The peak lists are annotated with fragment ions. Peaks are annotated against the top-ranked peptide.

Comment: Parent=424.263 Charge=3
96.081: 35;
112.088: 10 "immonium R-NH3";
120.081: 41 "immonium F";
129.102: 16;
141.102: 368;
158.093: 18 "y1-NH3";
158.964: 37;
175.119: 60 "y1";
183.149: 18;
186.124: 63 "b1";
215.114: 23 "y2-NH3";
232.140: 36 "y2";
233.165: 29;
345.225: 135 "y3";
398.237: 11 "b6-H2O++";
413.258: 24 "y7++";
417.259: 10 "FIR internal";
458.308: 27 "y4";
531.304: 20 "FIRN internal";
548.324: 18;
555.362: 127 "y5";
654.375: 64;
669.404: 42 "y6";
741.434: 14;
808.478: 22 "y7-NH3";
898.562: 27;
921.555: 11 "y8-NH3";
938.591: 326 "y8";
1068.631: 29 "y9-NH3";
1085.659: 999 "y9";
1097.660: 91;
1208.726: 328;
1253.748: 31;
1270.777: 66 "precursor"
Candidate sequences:
1. (+57.02)-KFIRNPLLGR - 80%
2. K(+57.02)FIRNPLLGR - 10%
Organism: Verticillium dahliae

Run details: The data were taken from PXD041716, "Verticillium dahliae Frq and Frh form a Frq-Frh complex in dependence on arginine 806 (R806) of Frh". Species sampled: Verticillium dahliae JR2. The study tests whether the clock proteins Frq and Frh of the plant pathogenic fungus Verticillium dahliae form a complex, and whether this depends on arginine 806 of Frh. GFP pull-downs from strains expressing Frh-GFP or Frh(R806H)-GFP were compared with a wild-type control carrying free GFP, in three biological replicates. Peptides were produced with trypsin as the protease. The data come from Q Exactive HF. Fragment m/z values are singly charged equivalents where a charge could be assigned, and as recorded otherwise.